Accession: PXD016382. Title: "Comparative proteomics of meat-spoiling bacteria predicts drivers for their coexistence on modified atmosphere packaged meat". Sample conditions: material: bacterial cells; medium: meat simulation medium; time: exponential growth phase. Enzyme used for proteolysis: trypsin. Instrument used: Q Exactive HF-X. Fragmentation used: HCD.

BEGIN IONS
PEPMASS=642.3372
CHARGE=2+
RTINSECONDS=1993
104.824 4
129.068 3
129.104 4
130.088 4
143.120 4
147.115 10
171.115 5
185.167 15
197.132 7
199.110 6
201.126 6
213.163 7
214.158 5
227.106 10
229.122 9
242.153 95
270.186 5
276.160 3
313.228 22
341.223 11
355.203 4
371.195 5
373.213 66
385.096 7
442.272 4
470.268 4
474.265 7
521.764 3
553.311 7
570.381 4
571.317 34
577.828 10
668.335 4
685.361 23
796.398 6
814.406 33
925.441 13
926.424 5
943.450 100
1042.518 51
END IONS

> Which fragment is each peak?
y1 at 147.115 | y2 at 276.160 | y3 at 373.213 | y4 at 474.265 | y5 at 571.317 | y6 at 685.361 | y7 at 814.406 | y8 at 943.450 | y9 at 1042.518 | y9²⁺ at 521.764 | b2 at 129.068 | b3 at 242.153 | b4 at 341.223 | b5 at 470.268 | y1-H2O at 129.104 | y1-NH3 at 130.088 | y3-H2O at 355.203 | y5-H2O at 553.311 | y6-NH3 at 668.335 | y7-H2O at 796.398 | y8-H2O at 925.441 | y8-NH3 at 926.424 | a3 at 214.158 | a4 at 313.228 | a5 at 442.272 | internal GL-CO at 143.120 | internal GL at 171.115 | internal LV-CO at 185.167 | internal PT at 199.110 | internal VE-CO at 201.126 | internal LV at 213.163 | internal PE at 227.106 | internal VE at 229.122 | internal GLV at 270.186

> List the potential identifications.
AGLVEENPTPEK
Match probability: 99%
Alternatives: none in contention

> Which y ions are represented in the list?
y1, y2, y3, y4, y5, y6, y7, y8 and y9.

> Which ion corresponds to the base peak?
For m/z 943.450, the assignment is y8: the last 8 residues (EENPTPEK), charge 1+.

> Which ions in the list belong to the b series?
b2, b3, b4 and b5.

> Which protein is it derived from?
Glutamate--tRNA ligase (gltX, A0AAW8RAL4, Carnobacterium divergens), residues 350 to 361.